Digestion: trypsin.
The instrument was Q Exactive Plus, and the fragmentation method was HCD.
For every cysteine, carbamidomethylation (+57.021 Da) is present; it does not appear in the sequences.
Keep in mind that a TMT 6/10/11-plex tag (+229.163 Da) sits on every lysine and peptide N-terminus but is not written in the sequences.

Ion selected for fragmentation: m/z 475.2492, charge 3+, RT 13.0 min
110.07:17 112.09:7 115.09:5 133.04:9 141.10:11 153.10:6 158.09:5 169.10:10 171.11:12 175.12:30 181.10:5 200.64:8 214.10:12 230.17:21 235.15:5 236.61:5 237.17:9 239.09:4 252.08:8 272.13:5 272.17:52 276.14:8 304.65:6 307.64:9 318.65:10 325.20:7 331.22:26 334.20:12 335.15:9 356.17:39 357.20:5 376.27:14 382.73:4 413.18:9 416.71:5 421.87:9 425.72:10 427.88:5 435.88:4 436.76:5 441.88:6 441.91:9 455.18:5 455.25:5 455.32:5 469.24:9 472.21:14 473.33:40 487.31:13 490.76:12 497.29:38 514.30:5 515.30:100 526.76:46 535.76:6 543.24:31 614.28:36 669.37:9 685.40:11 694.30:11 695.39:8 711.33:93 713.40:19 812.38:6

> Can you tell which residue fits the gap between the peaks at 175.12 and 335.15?
The gap amounts to 160.03; the matching residue is cysteine (C) with carbamidomethylation at residue mass 160.03.

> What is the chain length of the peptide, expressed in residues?
Its length is 11 residues.

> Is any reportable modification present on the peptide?
Nope.

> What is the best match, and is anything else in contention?
TPSPTPAAHCR, 99%

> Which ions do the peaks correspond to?
110.07 = imm. H, 112.09 = imm. R-NH3, 133.04 = imm. C(cam), 141.10 = internal PA-CO, 158.09 = y1-NH3, 169.10 = internal PA, 175.12 = y1, 230.17 = whole tag, 236.61 = y3++, 272.13 = y4++, 307.64 = y5++, 331.22 = b1, 335.15 = y2, 356.17 = y6++, 455.18 = y3-NH3, 469.24 = p-H2O+++, 472.21 = y3, 487.31 = a3, 497.29 = b3-H2O, 515.30 = b3, 543.24 = y4, 614.28 = y5, 685.40 = a5, 694.30 = y6-NH3, 695.39 = b5-H2O, 711.33 = y6, 713.40 = b5, 812.38 = y7

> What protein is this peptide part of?
BAG family molecular chaperone regulator 3 (bag3, A0A8M1N1F2), residues 134 to 144.

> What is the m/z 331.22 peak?
Peak m/z 331.22 -> b1: the first residue (T), charge 1+.

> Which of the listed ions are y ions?
y1, y2, y3, y4, y5, y6 and y7.